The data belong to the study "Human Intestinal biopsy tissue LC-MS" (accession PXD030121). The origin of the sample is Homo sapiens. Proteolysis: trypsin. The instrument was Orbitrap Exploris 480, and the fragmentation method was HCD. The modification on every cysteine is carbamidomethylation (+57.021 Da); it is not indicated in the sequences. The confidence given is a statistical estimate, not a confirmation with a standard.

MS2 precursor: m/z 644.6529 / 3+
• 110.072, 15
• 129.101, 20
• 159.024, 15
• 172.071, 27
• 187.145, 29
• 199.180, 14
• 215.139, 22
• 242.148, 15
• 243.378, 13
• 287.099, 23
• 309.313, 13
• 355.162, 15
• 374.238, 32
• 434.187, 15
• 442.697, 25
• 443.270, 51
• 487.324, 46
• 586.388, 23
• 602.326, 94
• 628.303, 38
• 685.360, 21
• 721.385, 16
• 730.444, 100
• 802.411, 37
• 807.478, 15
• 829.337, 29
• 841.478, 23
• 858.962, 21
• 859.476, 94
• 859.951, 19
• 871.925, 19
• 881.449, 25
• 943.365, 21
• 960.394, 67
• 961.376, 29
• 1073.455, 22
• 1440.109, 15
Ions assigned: 110.072 immonium H, 129.101 y1-H2O, 172.071 b2, 287.099 b3, 374.238 y3, 487.324 y4, 586.388 y5, 685.360 y12^2, 730.444 y7, 829.337 b7, 841.478 y8-H2O, 859.476 y8, 871.925 y15-H2O^2, 943.365 b8-NH3, 960.394 b8, 1073.455 b9
Proposed peptides:
* GNDLYHEMIESGVINLK - 99%
PTMs: none | Elemental formula: C84H134N22O28S | Precursor error: -4.6 ppm | Matched intensity: 52% | Bonds covered: 10 of 16 | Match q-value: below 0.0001 | Neutral mass: 1930.937 Da | Peptide ends: one end was not made by the enzyme | Residues whose order the peaks leave open: G1-N2, L4-Y5, H6-E7, S11-G12, N15-K17